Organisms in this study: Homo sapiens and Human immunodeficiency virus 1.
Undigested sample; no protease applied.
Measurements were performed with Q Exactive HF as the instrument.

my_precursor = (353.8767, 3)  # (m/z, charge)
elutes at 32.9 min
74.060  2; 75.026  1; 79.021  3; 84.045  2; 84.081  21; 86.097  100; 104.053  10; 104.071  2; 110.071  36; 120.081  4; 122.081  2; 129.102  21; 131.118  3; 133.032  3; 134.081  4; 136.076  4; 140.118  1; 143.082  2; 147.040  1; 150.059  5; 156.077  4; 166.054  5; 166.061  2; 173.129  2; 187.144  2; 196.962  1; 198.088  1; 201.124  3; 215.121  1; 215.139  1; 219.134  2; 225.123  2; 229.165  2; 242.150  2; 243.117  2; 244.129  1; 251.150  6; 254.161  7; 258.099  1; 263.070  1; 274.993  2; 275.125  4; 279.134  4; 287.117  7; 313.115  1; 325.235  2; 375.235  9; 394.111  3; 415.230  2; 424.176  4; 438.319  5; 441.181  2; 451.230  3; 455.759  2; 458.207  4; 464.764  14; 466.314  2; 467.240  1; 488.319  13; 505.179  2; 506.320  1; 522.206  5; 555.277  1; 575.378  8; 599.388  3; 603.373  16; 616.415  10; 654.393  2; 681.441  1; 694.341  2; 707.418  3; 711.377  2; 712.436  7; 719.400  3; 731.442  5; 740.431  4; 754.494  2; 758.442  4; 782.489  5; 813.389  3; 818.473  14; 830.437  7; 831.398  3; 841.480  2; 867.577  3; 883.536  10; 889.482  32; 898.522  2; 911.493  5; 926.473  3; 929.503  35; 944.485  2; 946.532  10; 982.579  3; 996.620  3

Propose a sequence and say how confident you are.
1. IQSDKIRTV	0.99

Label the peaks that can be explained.
74.060: T immonium | 84.045: Q-NH3 immonium | 84.081: K-NH3 immonium | 86.097: L/I immonium | 201.124: y2-H2O | 219.134: y2 | 225.123: b2-NH3 | 242.150: b2 | 375.235: y3 | 464.764: y8-H2O++ | 488.319: y4 | 555.277: b5-NH3 | 599.388: y5-NH3 | 616.415: y5 | 731.442: y6 | 818.473: y7 | 929.503: y8-NH3 | 946.532: y8

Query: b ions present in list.
b2.